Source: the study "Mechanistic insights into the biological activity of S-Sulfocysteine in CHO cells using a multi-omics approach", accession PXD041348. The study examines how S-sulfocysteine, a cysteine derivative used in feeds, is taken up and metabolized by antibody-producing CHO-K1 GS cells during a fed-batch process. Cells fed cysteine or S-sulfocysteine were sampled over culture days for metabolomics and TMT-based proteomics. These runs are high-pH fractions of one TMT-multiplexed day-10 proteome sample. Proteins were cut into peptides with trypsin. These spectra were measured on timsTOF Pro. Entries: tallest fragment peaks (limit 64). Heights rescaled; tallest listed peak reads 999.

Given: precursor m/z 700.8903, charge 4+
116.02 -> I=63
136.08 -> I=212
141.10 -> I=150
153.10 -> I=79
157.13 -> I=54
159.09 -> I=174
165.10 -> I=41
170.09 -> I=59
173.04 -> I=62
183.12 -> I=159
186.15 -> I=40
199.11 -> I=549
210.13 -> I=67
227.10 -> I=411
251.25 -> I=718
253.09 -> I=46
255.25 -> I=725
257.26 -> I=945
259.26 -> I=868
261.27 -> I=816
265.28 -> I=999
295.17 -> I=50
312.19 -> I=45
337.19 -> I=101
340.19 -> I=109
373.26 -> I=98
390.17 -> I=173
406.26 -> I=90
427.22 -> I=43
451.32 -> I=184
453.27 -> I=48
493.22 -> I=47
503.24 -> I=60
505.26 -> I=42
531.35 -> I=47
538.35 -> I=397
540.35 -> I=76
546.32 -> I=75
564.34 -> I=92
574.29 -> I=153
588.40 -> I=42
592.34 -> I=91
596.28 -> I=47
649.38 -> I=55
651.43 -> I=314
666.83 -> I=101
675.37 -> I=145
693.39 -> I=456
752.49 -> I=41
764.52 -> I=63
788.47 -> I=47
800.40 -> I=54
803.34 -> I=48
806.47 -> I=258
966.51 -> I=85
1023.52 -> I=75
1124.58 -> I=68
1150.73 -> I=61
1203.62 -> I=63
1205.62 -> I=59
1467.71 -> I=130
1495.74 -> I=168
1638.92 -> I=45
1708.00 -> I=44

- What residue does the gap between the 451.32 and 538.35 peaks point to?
  The observed gap, 87.03, agrees with the residue mass of serine (S), 87.03.

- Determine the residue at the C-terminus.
  K, that is, lysine.

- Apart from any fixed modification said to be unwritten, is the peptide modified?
  The answer is yes: a TMTpro tag on the N-terminus, carbamidomethylation on C5 and a TMTpro tag on K19.

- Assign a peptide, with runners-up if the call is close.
  [+304.2071]-TWTLC[+57.0215]GTPEYLAPEIILSK[+304.2071]
Match confidence: confident, 99%

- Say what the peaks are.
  {"y1 +K[+304.2071]": 451.32, "y2 +S": 538.35, "y3 +L": 651.43, "y4 +I": 764.52, "b1 +[+304.2071]-T": 406.26, "b2 +W": 592.34, "b3 +T": 693.39, "b4 +L": 806.47, "b5 +C[+57.0215]": 966.51, "b6 +G": 1023.52, "b7 +T": 1124.58, "b3-H2O": 675.37, "b4-H2O": 788.47, "b8-H2O": 1203.62, "b10-H2O": 1495.74, "a2": 564.34, "int(PEII)": 453.27, "int(PEYL)": 503.24, "int(PEYLA)": 574.29, "imm(Y)": 136.08, "imm(W)": 159.09}

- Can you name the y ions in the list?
  y1, y2, y3 and y4.

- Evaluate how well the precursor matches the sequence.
  Calculation gives m/z 700.8917, hence an error of -2.0 ppm.

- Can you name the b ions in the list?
  b1, b2, b3, b4, b5, b6 and b7.

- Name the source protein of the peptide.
  cAMP-dependent protein kinase catalytic subunit alpha (PRKACA, P25321), residues 196 to 214; number of other genes with the same peptide: 4.